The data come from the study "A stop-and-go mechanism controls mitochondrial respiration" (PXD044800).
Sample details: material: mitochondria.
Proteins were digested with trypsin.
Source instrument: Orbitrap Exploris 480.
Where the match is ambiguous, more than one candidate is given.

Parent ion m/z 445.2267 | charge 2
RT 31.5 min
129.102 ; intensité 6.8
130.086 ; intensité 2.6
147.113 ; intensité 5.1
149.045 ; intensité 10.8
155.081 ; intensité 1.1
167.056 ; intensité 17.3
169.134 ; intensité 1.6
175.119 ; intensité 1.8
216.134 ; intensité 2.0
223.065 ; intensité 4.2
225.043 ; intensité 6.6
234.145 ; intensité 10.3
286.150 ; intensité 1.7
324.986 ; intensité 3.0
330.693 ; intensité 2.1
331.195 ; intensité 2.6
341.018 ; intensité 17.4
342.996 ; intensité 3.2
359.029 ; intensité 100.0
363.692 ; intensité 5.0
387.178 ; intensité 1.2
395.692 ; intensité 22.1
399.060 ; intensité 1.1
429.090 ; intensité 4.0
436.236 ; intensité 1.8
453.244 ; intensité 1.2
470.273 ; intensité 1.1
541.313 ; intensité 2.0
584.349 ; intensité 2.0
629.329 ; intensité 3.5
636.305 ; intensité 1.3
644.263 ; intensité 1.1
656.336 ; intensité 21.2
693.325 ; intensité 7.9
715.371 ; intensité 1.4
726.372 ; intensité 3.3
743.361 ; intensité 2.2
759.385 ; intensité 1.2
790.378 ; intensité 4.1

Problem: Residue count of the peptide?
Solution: It has 8 residues.

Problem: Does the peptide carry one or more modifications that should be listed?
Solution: Yes, as follows: oxidation on M6.

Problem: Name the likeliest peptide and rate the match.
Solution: VPGQDM(ox)VK
Conf.: confident

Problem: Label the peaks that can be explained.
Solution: y1 = 147.113, y5 = 636.305, y6 = 693.325, y7 = 790.378, y7^2 = 395.692, y1-H2O = 129.102, y1-NH3 = 130.086, y6-CH4SO = 629.329, y7-CH4SO^2 = 363.692, y7-NH3^2 = 387.178, a2 = 169.134

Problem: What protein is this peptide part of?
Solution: Probable electron transfer flavoprotein-ubiquinone oxidoreductase, mitochondrial (CIR2, Q08822), residues 550 to 557.

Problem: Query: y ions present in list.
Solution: y1, y5, y6 and y7.

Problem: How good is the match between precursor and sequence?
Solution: The calculated m/z is 445.2260, so the error is +1.5 ppm.